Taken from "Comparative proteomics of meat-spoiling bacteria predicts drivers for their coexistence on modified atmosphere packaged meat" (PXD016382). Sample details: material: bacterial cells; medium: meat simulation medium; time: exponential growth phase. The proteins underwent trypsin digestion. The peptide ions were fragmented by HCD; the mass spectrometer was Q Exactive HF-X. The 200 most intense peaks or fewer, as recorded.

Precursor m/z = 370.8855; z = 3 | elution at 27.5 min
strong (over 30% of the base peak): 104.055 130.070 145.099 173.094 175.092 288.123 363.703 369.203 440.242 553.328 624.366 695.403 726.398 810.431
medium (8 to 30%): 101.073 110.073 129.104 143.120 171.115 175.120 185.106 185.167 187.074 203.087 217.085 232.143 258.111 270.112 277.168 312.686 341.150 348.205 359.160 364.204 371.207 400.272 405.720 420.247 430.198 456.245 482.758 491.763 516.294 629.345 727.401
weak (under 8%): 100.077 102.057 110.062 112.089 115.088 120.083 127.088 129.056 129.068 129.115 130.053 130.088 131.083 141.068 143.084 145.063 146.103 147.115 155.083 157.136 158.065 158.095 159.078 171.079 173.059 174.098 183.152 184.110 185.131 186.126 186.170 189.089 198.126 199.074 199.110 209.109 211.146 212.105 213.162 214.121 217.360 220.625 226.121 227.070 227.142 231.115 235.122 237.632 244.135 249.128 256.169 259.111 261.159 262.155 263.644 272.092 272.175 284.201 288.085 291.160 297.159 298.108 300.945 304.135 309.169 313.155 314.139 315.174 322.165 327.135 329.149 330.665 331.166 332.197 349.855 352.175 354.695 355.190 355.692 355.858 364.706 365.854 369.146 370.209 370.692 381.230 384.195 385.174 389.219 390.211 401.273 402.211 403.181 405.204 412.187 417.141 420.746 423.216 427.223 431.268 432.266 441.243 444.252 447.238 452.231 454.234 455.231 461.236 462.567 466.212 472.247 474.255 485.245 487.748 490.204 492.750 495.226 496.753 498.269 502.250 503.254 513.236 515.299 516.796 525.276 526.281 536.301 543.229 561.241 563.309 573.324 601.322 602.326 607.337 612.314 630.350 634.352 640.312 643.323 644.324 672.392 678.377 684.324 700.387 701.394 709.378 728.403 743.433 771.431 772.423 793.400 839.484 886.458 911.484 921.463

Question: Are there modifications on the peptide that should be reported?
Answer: Nope.

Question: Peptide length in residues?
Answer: The peptide is 10 residues long.

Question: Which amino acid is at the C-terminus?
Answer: That is arginine (R).

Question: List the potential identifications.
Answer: TAVIPNDKPR
Estimated confidence: 0.99
Alternatives: none close

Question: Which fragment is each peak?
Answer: 363.70 is y6²⁺ | 145.10 is a2 | 726.40 is y6 | 173.09 is b2 | 364.20 is y6²⁺+i | 727.40 is y6+i | 629.35 is y5 | 175.12 is y1 | 400.27 is y3 | 420.25 is y7²⁺ | 272.18 is y2 | 515.30 is y4 | 355.19 is y6-NH3²⁺ | 155.08 is b2-H2O | 315.17 is y5²⁺ | 364.71 is y6²⁺+2i | 420.75 is y7²⁺+i | 630.35 is y5+i | 146.10 is a2+i | 327.14 is PND internal | 709.38 is y6-NH3 | 728.40 is y6+2i | 612.31 is y5-NH3 | 158.10 is y1-NH3 | 355.69 is y6-NH3²⁺+i | 455.23 is PNDK internal | 498.27 is y4-NH3 | 174.10 is b2+i | 354.70 is y6-H2O²⁺ | 112.09 is immonium R-NH3 | 284.20 is AVI internal | 401.27 is y3+i | 129.12 is immonium R
Looks chimeric with: MATDAAIAHGR (3+), giving 203.09 is b2 | 232.14 is y2 | 304.14 is b3 | 369.20 is y3 | 440.24 is y4 | 490.20 is b5 | 553.33 is y5 | 561.24 is b6 | 624.37 is y6 | 695.40 is y7 | 810.43 is y8 | 911.48 is y9